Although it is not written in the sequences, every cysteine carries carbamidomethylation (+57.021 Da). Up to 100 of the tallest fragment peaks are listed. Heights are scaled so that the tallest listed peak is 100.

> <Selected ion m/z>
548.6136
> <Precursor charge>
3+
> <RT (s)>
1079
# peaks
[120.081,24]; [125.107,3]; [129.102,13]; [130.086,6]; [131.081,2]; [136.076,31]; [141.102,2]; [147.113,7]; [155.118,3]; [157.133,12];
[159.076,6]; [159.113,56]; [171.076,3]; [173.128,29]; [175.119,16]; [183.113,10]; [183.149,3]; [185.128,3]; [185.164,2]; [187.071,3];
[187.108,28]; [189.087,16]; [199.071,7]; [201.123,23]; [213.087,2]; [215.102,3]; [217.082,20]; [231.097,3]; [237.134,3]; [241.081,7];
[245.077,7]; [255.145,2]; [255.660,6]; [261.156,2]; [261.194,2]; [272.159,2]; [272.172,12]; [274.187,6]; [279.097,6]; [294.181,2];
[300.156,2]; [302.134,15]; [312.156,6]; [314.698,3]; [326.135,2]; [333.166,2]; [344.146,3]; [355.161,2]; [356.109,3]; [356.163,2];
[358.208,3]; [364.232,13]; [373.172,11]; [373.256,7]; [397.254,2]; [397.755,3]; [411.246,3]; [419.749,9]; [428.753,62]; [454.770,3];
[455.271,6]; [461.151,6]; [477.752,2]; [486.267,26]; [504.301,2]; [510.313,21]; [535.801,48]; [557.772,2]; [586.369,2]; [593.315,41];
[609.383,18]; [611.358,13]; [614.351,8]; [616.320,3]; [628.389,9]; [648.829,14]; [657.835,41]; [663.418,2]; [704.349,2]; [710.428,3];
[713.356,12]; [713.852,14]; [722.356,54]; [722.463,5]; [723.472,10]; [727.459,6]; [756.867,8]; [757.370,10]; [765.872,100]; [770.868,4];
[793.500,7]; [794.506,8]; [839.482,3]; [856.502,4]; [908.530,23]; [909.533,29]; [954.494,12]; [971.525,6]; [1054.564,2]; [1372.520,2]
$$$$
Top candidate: LSEEDVDEVSLRPR (secure, 99%)
Mods: none | Calculated mass: 1642.8162 Da | Precursor error: +1.7 ppm | Matched intensity: 67% | Bonds covered: 11 of 13 | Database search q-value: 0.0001 | From protein: Holliday junction branch migration complex subunit RuvB (ruvB, A3DBU4) | Protein positions: 10-23 | Species: Acetivibrio thermocellus | Order taken from the database: S10-R12
Peak annotations:
- int. VS-CO, 159.113
- a2, 173.128
- y1, 175.119
- b2-H2O, 183.113
- int. VS, 187.108
- int. SE-CO, 189.087
- int. SE-H2O, 199.071
- b2, 201.123
- int. DV, 215.102
- int. SE, 217.082
- int. ED, 245.077
- y2-NH3, 255.145
- y2, 272.172
- b3-H2O, 312.156
- y5++, 314.698
- int. EDV-H2O, 326.135
- int. EDV, 344.146
- y6++, 364.232
- y3-NH3, 411.246
- y7-H2O++, 419.749
- y7++, 428.753
- int. SEED, 461.151
- y8-NH3++, 477.752
- y8++, 486.267
- y9++, 535.801
- y10++, 593.315
- y5-NH3, 611.358
- y5, 628.389
- y11-H2O++, 648.829
- y11++, 657.835
- y6-NH3, 710.428
- y12-H2O++, 713.356
- y12-H2O++ iso1, 713.852
- y12++, 722.356
- y6, 727.459
- y13-H2O++, 756.867
- y13-H2O++ iso1, 757.370
- y13++, 765.872
- y7, 856.502
- y8-NH3, 954.494
- y8, 971.525

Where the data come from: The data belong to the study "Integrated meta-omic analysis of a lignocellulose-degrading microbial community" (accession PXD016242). Conditions of this sample: organism: SEM1b microbial consortium (Ruminiclostridium thermocellum, Coprothermobacter proteolyticus, Methanothermobacter thermautotrophicus and others); material: cells from culture; medium: spruce cellulose medium; time: 13 h. enzyme=trypsin. Spectra from Q Exactive, fragmentation method HCD.